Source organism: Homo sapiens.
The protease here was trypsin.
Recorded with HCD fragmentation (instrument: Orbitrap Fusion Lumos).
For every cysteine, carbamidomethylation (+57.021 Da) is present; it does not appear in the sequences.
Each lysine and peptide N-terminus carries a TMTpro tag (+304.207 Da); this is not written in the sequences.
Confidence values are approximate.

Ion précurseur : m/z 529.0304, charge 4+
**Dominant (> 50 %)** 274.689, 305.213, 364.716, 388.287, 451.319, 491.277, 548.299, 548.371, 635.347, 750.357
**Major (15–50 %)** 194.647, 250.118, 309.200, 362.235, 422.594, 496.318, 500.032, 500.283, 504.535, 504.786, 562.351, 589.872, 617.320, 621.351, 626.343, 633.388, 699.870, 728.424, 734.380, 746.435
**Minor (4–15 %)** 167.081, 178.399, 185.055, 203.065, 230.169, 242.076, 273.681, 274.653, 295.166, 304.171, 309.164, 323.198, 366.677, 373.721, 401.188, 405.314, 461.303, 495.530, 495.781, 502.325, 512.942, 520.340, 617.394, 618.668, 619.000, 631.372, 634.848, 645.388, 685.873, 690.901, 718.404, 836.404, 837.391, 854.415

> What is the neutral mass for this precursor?
M = (m/z − 1.00728) × 4 = 2112.092 Da.

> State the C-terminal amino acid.
Lysine [K].

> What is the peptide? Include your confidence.
GEGSDSKES[+79.9663]PK
How sure: 99%
Next best: n/a

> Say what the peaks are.
y1 = 451.319, y2 = 548.371, y2^2 = 274.689, b1 = 362.235, b2 = 491.277, b3 = 548.299, b5 = 750.357, b6 = 837.391, b7^2 = 635.347, b8^2 = 699.870, y3-H3PO4 = 617.394, y3-H3PO4^2 = 309.200, y4-H3PO4 = 746.435, y4-H3PO4^2 = 373.721, y5-H3PO4^2 = 589.872, y6-H3PO4^2 = 633.388, y7-H3PO4^2 = 690.901, b4-H2O = 617.320, b7-H2O^2 = 626.343, b9-H3PO4^2 = 734.380, precursor-H3PO4^4 = 504.535, internal-SD-H2O = 185.055, internal-SD = 203.065, internal-SK = 520.340, internal-KE = 562.351, tag ion = 305.213, precursor-H3PO4^4 iso1 = 504.786

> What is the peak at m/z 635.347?
What appears at m/z 635.347 is b7^2, namely the first 7 residues (GEGSDSK), charge 2+.

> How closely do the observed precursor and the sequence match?
The m/z should be 529.0303 in theory, so the error is +0.2 ppm.

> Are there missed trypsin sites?
Total missed: 1 (after K7).